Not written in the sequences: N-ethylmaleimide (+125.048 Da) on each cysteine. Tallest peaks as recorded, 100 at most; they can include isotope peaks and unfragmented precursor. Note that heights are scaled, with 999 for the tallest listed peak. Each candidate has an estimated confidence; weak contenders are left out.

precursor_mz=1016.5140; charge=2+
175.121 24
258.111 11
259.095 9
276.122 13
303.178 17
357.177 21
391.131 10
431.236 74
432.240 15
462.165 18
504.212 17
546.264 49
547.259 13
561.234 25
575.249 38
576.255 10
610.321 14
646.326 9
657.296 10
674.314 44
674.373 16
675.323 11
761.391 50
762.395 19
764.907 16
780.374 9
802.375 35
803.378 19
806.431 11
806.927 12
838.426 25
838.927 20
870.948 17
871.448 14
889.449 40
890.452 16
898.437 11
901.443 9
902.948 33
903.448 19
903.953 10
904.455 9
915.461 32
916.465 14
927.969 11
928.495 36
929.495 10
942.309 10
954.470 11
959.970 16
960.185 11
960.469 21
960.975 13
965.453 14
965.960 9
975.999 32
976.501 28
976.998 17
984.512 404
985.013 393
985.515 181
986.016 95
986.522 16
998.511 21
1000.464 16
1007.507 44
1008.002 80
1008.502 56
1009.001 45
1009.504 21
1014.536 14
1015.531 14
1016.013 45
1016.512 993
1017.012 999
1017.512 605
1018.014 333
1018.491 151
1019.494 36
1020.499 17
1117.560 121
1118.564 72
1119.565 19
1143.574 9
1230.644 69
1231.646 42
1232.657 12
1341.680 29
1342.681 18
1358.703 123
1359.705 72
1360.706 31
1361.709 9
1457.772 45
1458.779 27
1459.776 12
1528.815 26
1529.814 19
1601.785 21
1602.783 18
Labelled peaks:
m/z 175.12: y1+
m/z 303.18: y2+
m/z 431.24: y3+
m/z 546.26: y4+
m/z 761.39: y6+
m/z 889.45: y7+
m/z 1018.49: y8+
m/z 1117.56: y9+
m/z 1230.64: y10+
m/z 1358.70: y11+
m/z 1457.77: y12+
m/z 1528.82: y13+
m/z 764.91: y13++
m/z 838.43: y14++
m/z 902.95: y15++
m/z 959.97: y16++
m/z 357.18: b3+
m/z 504.21: b4+
m/z 575.25: b5+
m/z 674.31: b6+
m/z 802.38: b7+
m/z 915.46: b8+
m/z 1014.54: b9+
m/z 1143.57: b10+
m/z 1601.79: b14+
m/z 1341.68: y11-NH3+
m/z 806.43: y14-CH4SO++
m/z 870.95: y15-CH4SO++
m/z 927.97: y16-CH4SO++
m/z 610.32: b6-CH4SO+
m/z 657.30: b6-NH3+
m/z 898.44: b8-NH3+
m/z 547.26: a5+
m/z 646.33: a6+
m/z 984.51: p-CH4SO++
m/z 1007.51: p-H2O++
m/z 1008.00: p-NH3++
m/z 1016.51: p++
m/z 258.11: internal-EQ
m/z 391.13: internal-NEM(+15.99)
m/z 462.17: internal-NEM(+15.99)A
m/z 432.24: y3+ 13C
m/z 576.26: b5+ 13C
m/z 675.32: b6+ 13C
m/z 762.40: y6+ 13C
m/z 803.38: b7+ 13C
m/z 806.93: y14-CH4SO++ 13C
m/z 838.93: y14++ 13C
m/z 871.45: y15-CH4SO++ 13C
m/z 890.45: y7+ 13C
m/z 903.45: y15++ 13C
m/z 903.95: y15++ 13C2
m/z 904.46: y15++ 13C3
m/z 916.47: b8+ 13C
m/z 960.47: y16++ 13C
m/z 960.98: y16++ 13C2
m/z 985.01: p-CH4SO++ 13C
m/z 985.52: p-CH4SO++ 13C2
m/z 986.02: p-CH4SO++ 13C3
m/z 1008.50: p-NH3++ 13C
m/z 1009.00: p-NH3++ 13C2
m/z 1009.50: p-NH3++ 13C3
m/z 1015.53: b9+ 13C
m/z 1017.01: p++ 13C
m/z 1017.51: p++ 13C2
m/z 1018.01: p++ 13C3
m/z 1019.49: y8+ 13C
m/z 1020.50: y8+ 13C2
m/z 1118.56: y9+ 13C
m/z 1119.57: y9+ 13C2
m/z 1231.65: y10+ 13C
m/z 1232.66: y10+ 13C2
m/z 1342.68: y11-NH3+ 13C
m/z 1359.71: y11+ 13C
m/z 1360.71: y11+ 13C2
m/z 1361.71: y11+ 13C3
m/z 1458.78: y12+ 13C
m/z 1459.78: y12+ 13C2
m/z 1529.81: y13+ 13C
m/z 1602.78: b14+ 13C
Possible sequences:
- INEM(+15.99)AVQIVEQSKDQQR, probability 99%
Modified residues: oxidation on M4
Calculated mass: 2031.0055 Da
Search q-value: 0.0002
Source protein: T-complex protein 1 subunit eta (CCT7, Q9VHL2)
Species: Drosophila melanogaster
Precursor neutral mass: 2031.013 Da
Residues whose order the peaks leave open: S12-K13

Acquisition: The sample analysed here came from Drosophila melanogaster. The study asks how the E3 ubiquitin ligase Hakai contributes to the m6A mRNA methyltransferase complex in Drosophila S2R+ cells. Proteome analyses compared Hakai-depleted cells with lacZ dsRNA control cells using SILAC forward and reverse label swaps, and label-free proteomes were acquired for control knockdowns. Experimental condition: strain: S2R+; material: cells; silac mix: Hakai knockdown (heavy) vs lacZ control knockdown (light), forward. Digestion of the proteins employed trypsin. Instrument and fragmentation method: Q Exactive Plus, HCD.